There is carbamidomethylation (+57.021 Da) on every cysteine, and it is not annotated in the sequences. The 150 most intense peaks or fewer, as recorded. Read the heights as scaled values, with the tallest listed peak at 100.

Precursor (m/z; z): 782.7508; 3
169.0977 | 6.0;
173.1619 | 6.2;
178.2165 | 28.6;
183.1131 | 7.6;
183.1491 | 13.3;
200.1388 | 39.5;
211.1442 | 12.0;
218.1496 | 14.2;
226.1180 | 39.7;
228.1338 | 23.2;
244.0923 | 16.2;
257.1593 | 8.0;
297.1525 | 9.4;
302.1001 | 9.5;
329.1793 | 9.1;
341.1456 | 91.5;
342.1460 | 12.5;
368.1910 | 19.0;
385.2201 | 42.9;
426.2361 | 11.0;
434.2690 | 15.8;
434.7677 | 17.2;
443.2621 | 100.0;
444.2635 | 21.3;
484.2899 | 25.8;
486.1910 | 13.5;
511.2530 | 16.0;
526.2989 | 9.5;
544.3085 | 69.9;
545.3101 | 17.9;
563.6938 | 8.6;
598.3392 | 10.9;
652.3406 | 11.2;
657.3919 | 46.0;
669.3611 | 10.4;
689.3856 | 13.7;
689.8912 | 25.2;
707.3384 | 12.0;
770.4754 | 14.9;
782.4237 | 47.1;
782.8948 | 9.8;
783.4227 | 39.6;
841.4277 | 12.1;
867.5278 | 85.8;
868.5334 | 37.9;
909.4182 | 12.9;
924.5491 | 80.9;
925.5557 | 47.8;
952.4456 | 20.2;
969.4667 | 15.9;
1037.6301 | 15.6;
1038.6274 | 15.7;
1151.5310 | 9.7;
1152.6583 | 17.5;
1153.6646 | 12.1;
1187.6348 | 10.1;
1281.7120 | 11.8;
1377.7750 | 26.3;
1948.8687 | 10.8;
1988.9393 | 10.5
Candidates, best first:
1. NLR(cit)VNAGDQPGADLGPLITPQAK	90%
Chemical formula: C101H168N30O34; Error: -1.4 ppm; Cleavages seen: 16 of 22; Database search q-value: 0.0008; Source protein: Methylmalonate-semialdehyde/malonate-semialdehyde dehydrogenase [acylating], mitochondrial (ALDH6A1, Q02252); Order taken from the database: N1-L2, G7-D8, P10-A12, P20-Q21, A22-K23
What each peak is: y2 218.1496; y4 443.2621; y5 544.3085; y6 657.3919; y7 770.4754; y8 867.5278; y8++ 434.2690; y9 924.5491; y10 1037.6301; y11 1152.6583; y14 1377.7750; y14++ 689.3856; b2 228.1338; b3 385.2201; b4 484.2899; b5 598.3392; b6 669.3611; b8 841.4277; b9 969.4667; y3-NH3 329.1793; y4-NH3 426.2361; y5-H2O 526.2989; b3-NH3 368.1910; b6-NH3 652.3406; b9-NH3 952.4456; a2 200.1388; PL-CO internal 183.1491; PL internal 211.1442; QP internal 226.1180; DQ internal 244.0923; R(cit)V internal 257.1593; PQA internal 297.1525; DQP internal 341.1456; PGADLG internal 511.2530; DQP internal M+1 342.1460; y8++ M+1 434.7677; y4 M+1 444.2635; y5 M+1 545.3101; y8 M+1 868.5334; y9 M+1 925.5557; y10 M+1 1038.6274; y11 M+1 1153.6646

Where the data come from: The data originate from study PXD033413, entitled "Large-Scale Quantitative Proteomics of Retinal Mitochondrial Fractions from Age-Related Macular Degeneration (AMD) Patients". The biological material was derived from Homo sapiens. Sample conditions: material: retinal pigment epithelium, organelle-enriched fraction; clinical group: no AMD (Minnesota Grading System stage 1). Digested with trypsin. The instrument used was Orbitrap Fusion Lumos.